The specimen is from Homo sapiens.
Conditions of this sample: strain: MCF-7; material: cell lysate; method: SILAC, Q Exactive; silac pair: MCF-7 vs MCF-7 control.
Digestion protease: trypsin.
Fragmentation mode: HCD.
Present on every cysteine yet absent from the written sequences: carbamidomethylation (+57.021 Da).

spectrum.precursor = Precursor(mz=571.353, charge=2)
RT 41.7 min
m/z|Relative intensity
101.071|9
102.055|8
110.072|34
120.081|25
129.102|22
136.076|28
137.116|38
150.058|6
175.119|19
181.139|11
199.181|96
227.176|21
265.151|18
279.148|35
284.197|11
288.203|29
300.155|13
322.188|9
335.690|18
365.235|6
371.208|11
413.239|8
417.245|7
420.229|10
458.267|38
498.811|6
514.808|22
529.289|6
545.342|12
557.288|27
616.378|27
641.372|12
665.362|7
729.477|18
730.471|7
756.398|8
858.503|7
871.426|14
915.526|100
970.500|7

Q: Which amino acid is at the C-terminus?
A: Arginine [R].

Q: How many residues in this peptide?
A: 10 residues in total.

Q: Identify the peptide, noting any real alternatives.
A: LIGELAKEIR
Confidence in the match: almost certain

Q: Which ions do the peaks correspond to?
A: 102.055: immonium E, 175.119: y1, 199.181: a2, 227.176: b2, 284.197: b3, 288.203: y2, 300.155: internal IGE, 365.235: y6^2, 413.239: b4, 417.245: y3, 458.267: y8^2, 514.808: y9^2, 545.342: y4, 616.378: y5, 858.503: y7, 915.526: y8

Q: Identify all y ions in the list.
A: y1, y2, y3, y4, y5, y6, y7, y8 and y9.